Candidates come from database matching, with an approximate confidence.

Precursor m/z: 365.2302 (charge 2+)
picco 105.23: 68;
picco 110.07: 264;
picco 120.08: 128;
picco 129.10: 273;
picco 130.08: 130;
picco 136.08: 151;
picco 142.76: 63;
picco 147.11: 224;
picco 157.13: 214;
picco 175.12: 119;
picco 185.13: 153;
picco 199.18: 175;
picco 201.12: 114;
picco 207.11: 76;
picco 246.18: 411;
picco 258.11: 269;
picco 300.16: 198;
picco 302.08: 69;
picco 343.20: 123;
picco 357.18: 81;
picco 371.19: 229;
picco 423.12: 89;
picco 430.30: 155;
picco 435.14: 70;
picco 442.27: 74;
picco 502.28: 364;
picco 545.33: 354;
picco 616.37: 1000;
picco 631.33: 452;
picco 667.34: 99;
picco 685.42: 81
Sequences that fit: {"IADAIVK": "99%"}
Mods: none
Molecular formula: C33H60N8O10
Calculated mass: 728.4432 Da
Error: +3.6 ppm
Intensity explained: 57%
Bonds covered: 6 of 6
Observed mass: 728.446 Da
Explained peaks:
- y1-H2O, 129.10
- y1, 147.11
- a2, 157.13
- b2, 185.13
- y2, 246.18
- internal-ADA, 258.11
- b3, 300.16
- a4, 343.20
- b4, 371.19
- y4, 430.30
- y5, 545.33
- y6, 616.37

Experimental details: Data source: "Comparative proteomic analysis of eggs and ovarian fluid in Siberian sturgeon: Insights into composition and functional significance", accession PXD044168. The biological material was derived from Acipenser baerii. Digestion was done with trypsin. Recorded on Orbitrap Exploris 480.